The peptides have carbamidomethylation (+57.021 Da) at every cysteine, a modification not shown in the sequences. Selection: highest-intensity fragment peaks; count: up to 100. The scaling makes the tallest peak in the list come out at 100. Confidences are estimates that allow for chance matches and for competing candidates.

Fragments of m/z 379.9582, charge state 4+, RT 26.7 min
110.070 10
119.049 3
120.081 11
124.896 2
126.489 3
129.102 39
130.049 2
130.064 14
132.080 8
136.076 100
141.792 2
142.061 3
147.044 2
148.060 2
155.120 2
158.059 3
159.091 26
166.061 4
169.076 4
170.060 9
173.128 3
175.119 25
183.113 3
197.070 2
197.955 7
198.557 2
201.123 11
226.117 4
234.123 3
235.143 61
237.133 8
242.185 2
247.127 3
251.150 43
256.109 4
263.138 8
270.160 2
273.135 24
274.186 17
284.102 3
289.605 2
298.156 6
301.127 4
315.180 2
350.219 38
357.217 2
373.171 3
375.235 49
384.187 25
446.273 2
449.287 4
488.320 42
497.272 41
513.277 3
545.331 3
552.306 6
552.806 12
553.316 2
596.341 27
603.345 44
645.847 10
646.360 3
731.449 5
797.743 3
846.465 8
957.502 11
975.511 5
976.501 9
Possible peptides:
1. INWKEDKDLTVR | firm
Calculated monoisotopic mass: 1515.8045 Da | Precursor error: -0.6 ppm | Explained intensity: 28% | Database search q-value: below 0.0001 | Protein's organism: Sordaria macrospora | Observed mass: 1515.804 Da | Order taken from the database: I1-W3, D6-K7
Peak identities: y1 175.119, y2 274.186, y3 375.235, y4 488.320, y5 603.345, y7 846.465, y8 975.511, y9++ 552.306, y6-H2O++ 357.217, y8-H2O 957.502, internal-KED 373.171, Imm-W 159.091

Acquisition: Species of origin: Sordaria macrospora. Enzyme used for proteolysis: trypsin.